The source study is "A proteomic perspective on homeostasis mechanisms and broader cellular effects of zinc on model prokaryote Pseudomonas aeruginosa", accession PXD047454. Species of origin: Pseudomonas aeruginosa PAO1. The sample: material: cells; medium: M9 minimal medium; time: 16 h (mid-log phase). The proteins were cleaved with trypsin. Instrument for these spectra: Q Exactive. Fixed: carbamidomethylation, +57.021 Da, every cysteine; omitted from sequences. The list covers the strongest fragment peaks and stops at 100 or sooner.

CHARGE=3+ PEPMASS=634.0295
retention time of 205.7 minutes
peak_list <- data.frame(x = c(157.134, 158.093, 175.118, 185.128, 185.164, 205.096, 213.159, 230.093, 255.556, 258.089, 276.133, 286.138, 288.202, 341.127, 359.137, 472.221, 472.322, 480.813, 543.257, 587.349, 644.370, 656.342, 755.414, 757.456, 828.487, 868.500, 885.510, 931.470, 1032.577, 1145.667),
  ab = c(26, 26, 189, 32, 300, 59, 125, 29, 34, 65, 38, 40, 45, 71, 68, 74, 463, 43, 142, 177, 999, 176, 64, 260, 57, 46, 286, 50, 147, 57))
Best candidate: VLPCTLALFGALGDLALR (confidence 99%)
Modified residues: only the fixed ones | Theoretical neutral mass: 1899.0652 Da | Error: +0.8 ppm | Explained intensity: 97% | Backbone bonds with an ion: 11 of 17 | From protein: Glucose-6-phosphate 1-dehydrogenase (zwf, O68282) | Position in protein: 6-23 | Observed mass: 1899.067 Da
Labelled peaks:
157.13  int. LA-CO
158.09  y1-NH3+
175.12  y1+
185.13  int. LA
185.16  a2+
205.10  int. FG
213.16  b2+
230.09  int. PC-CO
258.09  int. PC
276.13  int. FGA
286.14  int. LGD
288.20  y2+
341.13  int. PCT-H2O
359.14  int. PCT
472.22  int. LPCT
472.32  y4+
543.26  int. PCTLA
587.35  y5+
644.37  y6+
656.34  int. PCTLAL
755.41  b7+
757.46  y7+
828.49  y8+
868.50  b8+
885.51  y9+
1032.58  y10+
1145.67  y11+